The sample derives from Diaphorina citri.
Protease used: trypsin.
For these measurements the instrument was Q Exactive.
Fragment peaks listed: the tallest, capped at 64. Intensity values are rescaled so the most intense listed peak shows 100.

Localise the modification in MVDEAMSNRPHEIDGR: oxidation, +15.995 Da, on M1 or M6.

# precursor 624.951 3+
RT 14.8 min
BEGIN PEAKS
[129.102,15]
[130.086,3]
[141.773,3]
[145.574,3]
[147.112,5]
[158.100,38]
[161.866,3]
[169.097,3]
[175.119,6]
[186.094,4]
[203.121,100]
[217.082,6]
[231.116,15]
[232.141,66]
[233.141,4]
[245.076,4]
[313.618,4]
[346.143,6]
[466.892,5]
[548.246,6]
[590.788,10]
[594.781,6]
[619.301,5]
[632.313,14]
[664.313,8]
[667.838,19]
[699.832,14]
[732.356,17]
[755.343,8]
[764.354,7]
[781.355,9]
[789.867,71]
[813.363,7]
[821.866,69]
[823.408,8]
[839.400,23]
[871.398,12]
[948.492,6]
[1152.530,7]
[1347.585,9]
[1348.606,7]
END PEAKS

The site is M6, and the peptide is written MVDEAM[Oxidation]SNRPHEIDGR. When tested against b2 at 231.116, y12 2+ at 699.832 and y14 2+ at 821.866, the placement at M6 holds and the placement at M1 does not.

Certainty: confident, 99%
Peak labels: y1 (175.12), a2 (203.12), int DE-CO (217.08), b2 (231.12), y2 (232.14), int DE (245.08), b3 (346.14), y14 3+ (548.25), y11-CH4SO 2+ (632.31), y11 2+ (664.31), y12 2+ (699.83), y13-CH4SO 2+ (732.36), y13-H2O 2+ (755.34), y13 2+ (764.35), y14-CH4SO 2+ (789.87), y14 2+ (821.87), y7 (823.41), y15-CH4SO 2+ (839.40), y15 2+ (871.40)